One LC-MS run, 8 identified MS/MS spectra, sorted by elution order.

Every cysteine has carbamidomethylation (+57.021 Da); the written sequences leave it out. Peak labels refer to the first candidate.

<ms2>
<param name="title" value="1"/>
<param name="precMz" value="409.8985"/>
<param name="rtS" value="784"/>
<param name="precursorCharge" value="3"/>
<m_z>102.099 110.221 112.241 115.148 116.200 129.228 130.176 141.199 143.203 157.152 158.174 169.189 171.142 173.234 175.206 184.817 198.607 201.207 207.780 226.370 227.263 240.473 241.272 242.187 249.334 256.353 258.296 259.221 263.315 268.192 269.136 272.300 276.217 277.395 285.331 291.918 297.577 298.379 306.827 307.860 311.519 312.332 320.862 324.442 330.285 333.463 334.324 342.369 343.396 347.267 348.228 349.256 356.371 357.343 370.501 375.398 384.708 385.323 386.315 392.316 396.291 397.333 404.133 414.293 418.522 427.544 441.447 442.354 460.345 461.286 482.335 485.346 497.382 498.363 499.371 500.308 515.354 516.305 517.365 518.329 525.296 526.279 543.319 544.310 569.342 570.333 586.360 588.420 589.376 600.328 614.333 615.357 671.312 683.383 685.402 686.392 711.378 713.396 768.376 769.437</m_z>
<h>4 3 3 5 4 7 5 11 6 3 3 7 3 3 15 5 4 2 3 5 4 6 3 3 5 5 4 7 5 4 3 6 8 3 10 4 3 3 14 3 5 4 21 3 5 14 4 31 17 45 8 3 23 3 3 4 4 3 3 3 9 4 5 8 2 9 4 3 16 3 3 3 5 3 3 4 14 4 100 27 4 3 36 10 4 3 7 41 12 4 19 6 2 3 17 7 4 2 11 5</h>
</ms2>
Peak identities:
* 685.402 = y7
* 711.378 = b6
* 384.708 = b7 2+ +G
* 570.333 = y6-H2O
* 683.383 = a6
Candidates, best first:
1) RKEEPAGLATR [90%]
Elemental formula: C51H90N18O17
Cleavages seen: 3 of 10

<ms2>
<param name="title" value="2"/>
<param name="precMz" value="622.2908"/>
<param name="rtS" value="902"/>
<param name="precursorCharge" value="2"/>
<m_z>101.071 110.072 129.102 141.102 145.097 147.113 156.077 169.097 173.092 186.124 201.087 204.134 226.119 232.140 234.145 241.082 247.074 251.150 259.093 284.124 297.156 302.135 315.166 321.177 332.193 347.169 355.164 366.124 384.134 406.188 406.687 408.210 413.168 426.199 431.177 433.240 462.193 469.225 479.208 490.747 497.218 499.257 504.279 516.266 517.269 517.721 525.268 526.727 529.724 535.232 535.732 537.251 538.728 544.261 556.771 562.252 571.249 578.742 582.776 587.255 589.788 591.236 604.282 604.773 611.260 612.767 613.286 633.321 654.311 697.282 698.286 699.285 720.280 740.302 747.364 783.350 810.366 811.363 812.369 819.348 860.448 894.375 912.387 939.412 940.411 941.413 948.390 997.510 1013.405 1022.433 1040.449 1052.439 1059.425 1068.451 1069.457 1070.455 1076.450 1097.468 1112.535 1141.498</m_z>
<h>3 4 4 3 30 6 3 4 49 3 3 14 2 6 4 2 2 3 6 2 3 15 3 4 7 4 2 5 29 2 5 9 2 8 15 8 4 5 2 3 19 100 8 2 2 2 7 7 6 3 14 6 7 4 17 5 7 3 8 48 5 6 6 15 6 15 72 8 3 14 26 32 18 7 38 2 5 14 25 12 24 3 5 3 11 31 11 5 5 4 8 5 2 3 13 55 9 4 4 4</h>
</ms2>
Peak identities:
* 147.113 = y1 +K
* 204.134 = y2 +G
* 332.193 = y3 +Q
* 433.240 = y4 +T
* 504.279 = y5 +A
* 633.321 = y6 +E
* 747.364 = y7 +N
* 860.448 = y8 +L
* 997.510 = y9 +H
* 499.257 = y9 2+
* 1112.535 = y10 +D
* 556.771 = y10 2+
* 247.074 = b2 +MD
* 384.134 = b3 +H
* 497.218 = b4 +L
* 611.260 = b5 +N
* 740.302 = b6 +E
* 912.387 = b8 +AT
* 1040.449 = b9 +Q
* 1097.468 = b10 +G
* 129.102 = y1-H2O
* 186.124 = y2-H2O
* 315.166 = y3-NH3
* 490.747 = y9-NH3 2+
* 366.124 = b3-H2O
* 479.208 = b4-H2O
* 894.375 = b8-H2O
* 1022.433 = b9-H2O
* 469.225 = a4
* 613.286 = precursor-H2O 2+
* 284.124 = internal EAT-H2O
* 302.135 = internal EAT
* 101.071 = Imm-Q
* 110.072 = Imm-H
Candidates, best first:
1) MDHLNEATQGK [99%]
Elemental formula: C50H82N16O19S
Cleavages seen: 10 of 10
Likely co-fragmented peptide: APQEVEEDDGR (2+), giving b2 169.097, y2 232.140, b3 297.156, y3 347.169, b4 426.199, y4 462.193, b5 525.268, y5 591.236, b6 654.311, y6 720.280, b7 783.350, y7 819.348, y8 948.390, b9 1013.405, y9 1076.450

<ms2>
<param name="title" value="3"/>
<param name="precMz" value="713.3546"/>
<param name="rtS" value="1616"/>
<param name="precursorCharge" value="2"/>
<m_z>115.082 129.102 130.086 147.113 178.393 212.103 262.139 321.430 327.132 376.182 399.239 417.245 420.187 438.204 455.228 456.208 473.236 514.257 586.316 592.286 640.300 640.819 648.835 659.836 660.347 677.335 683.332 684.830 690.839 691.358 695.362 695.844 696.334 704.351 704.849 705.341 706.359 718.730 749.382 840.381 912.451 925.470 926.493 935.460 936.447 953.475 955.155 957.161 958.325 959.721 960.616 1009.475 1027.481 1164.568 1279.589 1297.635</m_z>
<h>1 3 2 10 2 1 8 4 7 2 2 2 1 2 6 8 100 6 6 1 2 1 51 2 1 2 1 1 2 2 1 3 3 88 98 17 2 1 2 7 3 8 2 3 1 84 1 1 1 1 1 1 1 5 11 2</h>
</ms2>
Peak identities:
* 147.113 = y1 +K
* 262.139 = y2 +D
* 376.182 = y3 +N
* 473.236 = y4 +P
* 586.316 = y5 +I
* 749.382 = y6 +Y
* 912.451 = y7 +Y
* 1027.481 = y8 +D
* 592.286 = y9 2+ +R
* 648.835 = y10 2+ +I
* 399.239 = b3 +EIR
* 514.257 = b4 +D
* 677.335 = b5 +Y
* 840.381 = b6 +Y
* 953.475 = b7 +I
* 1164.568 = b9 +PN
* 1279.589 = b10 +D
* 640.300 = b10 2+
* 129.102 = y1-H2O
* 130.086 = y1-NH3
* 455.228 = y4-H2O
* 456.208 = y4-NH3
* 1009.475 = y8-H2O
* 935.460 = b7-H2O
* 936.447 = b7-NH3
* 704.351 = precursor-H2O 2+
* 704.849 = precursor-NH3 2+
* 212.103 = internal PN
* 327.132 = internal YY
Candidates, best first:
1) EIRDYYIPNDK [99%]
Elemental formula: C64H96N16O21
Cleavages seen: 10 of 10

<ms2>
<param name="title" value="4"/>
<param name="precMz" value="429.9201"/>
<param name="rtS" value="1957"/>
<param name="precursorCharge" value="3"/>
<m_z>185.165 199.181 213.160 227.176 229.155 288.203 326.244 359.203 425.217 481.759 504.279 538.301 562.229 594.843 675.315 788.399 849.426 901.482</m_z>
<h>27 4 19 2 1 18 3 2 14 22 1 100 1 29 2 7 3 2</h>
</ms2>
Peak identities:
* 288.203 = y2 +LR
* 504.279 = y4 +TD
* 849.426 = y7 +GCK
* 425.217 = y7 2+
* 481.759 = y8 2+ +I
* 538.301 = y9 2+ +L
* 359.203 = y9 3+
* 594.843 = y10 2+ +L
* 213.160 = b2 +VL
* 326.244 = b3 +L
* 185.165 = a2
* 199.181 = internal LL-CO
* 227.176 = internal LL
Candidates, best first:
1) VLLIGCKTDLR [99%]
Elemental formula: C56H102N16O16S
Cleavages seen: 6 of 10

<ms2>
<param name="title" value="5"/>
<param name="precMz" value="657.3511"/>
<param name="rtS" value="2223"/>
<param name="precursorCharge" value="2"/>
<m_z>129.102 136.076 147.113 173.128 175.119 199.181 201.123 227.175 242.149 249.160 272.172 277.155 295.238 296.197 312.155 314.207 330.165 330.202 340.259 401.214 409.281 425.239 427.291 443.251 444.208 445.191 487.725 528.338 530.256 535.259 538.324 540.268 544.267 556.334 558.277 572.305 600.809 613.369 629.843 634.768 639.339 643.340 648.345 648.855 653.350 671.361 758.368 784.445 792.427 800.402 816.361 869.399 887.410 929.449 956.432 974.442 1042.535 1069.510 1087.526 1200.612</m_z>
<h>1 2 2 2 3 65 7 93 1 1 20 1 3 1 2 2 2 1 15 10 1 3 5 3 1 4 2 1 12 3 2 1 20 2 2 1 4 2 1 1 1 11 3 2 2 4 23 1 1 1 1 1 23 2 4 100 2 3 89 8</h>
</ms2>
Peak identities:
* 175.119 = y1 +R
* 272.172 = y2 +P
* 401.214 = y3 +E
* 530.256 = y4 +E
* 643.340 = y5 +L
* 758.368 = y6 +D
* 887.410 = y7 +E
* 444.208 = y7 2+
* 974.442 = y8 +S
* 487.725 = y8 2+
* 1087.526 = y9 +I
* 544.267 = y9 2+
* 1200.612 = y10 +L
* 600.809 = y10 2+
* 227.175 = b2 +IL
* 340.259 = b3 +I
* 427.291 = b4 +S
* 556.334 = b5 +E
* 671.361 = b6 +D
* 784.445 = b7 +L
* 1042.535 = b9 +EE
* 869.399 = y7-H2O
* 956.432 = y8-H2O
* 1069.510 = y9-H2O
* 535.259 = y9-H2O 2+
* 409.281 = b4-H2O
* 538.324 = b5-H2O
* 653.350 = b6-H2O
* 199.181 = a2
* 528.338 = a5
* 648.345 = precursor-H2O 2+
* 173.128 = internal IS-CO
* 201.123 = internal IS
* 296.197 = internal LIS-H2O
* 312.155 = internal ISE-H2O
* 314.207 = internal LIS
* 330.165 = internal ISE
* 443.251 = internal LISE
* 445.191 = internal ISED
Candidates, best first:
1) ILISEDLEEPR [99%]
Elemental formula: C57H96N14O21
Cleavages seen: 10 of 10

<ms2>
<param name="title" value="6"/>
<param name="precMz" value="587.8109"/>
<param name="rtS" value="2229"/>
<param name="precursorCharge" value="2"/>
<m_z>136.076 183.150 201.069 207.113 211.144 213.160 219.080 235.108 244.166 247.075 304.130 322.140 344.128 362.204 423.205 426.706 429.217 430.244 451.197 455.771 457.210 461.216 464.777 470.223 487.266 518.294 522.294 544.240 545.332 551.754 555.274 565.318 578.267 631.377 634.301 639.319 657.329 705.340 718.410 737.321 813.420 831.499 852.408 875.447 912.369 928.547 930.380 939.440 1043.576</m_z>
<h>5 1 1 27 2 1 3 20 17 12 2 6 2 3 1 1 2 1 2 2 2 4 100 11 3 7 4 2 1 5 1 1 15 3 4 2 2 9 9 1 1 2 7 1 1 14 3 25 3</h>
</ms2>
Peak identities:
* 362.204 = y3 +SQK
* 518.294 = y5 +GV
* 631.377 = y6 +L
* 718.410 = y7 +S
* 831.499 = y8 +L
* 928.547 = y9 +P
* 464.777 = y9 2+
* 1043.576 = y10 +D
* 522.294 = y10 2+
* 247.075 = b2 +MD
* 344.128 = b3 +P
* 457.210 = b4 +L
* 544.240 = b5 +S
* 657.329 = b6 +L
* 813.420 = b8 +GV
* 455.771 = y9-H2O 2+
* 639.319 = b6-H2O
* 219.080 = a2
* 429.217 = a4
* 183.150 = internal PL-CO
* 211.144 = internal PL
Candidates, best first:
1) MDPLSLGVSQK [99%]
Elemental formula: C50H87N13O17S
Cleavages seen: 7 of 10

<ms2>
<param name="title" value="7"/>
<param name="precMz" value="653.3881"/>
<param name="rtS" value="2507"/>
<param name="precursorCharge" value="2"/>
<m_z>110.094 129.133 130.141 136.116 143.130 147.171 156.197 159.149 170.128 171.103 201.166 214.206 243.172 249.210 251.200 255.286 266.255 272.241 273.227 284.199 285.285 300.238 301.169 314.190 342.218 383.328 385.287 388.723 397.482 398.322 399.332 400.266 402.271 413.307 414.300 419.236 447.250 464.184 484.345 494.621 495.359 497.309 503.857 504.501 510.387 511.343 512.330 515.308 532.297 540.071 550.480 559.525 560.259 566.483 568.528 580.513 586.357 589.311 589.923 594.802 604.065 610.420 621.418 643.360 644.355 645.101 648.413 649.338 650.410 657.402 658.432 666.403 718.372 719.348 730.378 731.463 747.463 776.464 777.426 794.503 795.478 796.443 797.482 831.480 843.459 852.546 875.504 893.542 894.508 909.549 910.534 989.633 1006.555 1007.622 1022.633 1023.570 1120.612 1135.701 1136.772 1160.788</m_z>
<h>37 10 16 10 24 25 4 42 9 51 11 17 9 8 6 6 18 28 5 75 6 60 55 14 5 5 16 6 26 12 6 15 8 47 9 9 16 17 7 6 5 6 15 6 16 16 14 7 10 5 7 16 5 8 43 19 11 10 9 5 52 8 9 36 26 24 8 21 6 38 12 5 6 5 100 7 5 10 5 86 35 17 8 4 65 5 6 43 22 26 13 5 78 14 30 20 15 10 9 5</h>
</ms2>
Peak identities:
* 657.402 = y5
* 893.542 = y7 +VH
* 796.443 = b7
* 777.426 = y6-NH3
Candidates, best first:
1) VAELVHFLLHK [90%]
Elemental formula: C63H100N16O14
Cleavages seen: 3 of 10

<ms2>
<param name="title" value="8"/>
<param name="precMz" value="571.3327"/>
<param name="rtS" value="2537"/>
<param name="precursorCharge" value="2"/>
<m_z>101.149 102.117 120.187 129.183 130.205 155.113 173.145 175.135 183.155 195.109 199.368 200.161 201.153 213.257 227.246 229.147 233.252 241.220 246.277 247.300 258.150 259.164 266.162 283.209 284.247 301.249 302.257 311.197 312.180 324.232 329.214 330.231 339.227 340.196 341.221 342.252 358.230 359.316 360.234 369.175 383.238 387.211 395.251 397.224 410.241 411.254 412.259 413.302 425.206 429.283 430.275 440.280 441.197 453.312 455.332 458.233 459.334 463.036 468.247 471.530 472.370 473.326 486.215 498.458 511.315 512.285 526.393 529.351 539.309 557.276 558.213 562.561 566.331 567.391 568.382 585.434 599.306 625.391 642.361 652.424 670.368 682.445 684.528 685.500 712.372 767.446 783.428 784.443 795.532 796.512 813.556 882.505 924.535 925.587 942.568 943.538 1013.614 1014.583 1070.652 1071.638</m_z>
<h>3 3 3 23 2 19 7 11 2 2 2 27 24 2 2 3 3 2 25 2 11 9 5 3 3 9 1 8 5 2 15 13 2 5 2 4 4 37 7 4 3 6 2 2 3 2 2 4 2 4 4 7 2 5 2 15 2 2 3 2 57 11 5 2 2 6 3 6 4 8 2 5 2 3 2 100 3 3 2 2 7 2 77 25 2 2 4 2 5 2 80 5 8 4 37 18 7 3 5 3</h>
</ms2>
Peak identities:
* 942.568 = y8
* 1013.614 = y9 +A
* 783.428 = b8
* 568.382 = y5-NH3
* 924.535 = y8-H2O
Candidates, best first:
1) AGAEEVLLLAR [90%]
Elemental formula: C50H88N14O16
Cleavages seen: 3 of 10

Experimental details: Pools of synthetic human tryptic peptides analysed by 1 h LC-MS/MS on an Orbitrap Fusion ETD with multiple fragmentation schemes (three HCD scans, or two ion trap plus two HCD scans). The sample: run type: standard. Precursor fragmentation: HCD. The peptides are synthetic standards.